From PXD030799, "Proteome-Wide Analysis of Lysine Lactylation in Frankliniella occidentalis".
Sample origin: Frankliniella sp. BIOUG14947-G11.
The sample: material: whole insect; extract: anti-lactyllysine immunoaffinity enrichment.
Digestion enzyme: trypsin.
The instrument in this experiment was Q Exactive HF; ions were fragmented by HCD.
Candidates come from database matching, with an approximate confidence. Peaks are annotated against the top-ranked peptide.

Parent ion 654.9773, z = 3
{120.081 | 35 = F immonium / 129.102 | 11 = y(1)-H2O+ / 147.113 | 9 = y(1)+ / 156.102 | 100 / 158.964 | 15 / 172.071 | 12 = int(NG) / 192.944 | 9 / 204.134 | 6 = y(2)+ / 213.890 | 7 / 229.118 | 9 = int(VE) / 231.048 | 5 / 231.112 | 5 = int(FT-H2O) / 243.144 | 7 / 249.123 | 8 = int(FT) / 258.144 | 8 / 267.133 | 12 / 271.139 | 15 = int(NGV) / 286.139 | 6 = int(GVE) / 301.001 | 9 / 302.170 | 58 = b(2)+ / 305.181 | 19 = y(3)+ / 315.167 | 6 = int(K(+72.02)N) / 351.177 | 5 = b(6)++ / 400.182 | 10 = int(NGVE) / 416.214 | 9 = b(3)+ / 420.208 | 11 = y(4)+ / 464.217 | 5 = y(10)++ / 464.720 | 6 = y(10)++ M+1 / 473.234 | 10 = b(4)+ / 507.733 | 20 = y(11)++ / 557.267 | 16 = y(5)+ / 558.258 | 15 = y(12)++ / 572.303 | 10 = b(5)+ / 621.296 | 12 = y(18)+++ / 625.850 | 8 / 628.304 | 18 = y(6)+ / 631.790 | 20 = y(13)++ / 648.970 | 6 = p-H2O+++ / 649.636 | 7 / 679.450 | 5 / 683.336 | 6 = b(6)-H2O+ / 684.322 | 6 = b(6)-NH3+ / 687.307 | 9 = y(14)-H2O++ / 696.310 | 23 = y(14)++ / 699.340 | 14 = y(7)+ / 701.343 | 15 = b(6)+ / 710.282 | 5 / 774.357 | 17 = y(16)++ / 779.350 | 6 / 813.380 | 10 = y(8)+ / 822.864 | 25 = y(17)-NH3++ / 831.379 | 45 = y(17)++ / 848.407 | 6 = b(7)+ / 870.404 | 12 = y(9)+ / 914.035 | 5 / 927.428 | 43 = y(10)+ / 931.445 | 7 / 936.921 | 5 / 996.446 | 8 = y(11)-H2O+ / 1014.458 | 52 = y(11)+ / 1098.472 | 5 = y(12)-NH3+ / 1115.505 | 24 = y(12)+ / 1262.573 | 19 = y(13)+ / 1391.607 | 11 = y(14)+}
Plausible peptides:
  TK(+72.02)NGVEFTSGGNAAHDTGK [very likely, 90%]
Calculated monoisotopic mass: 1961.9079 Da
Explained intensity: 77%
Neutral mass: 1961.910 Da
Residues whose order the peaks leave open: none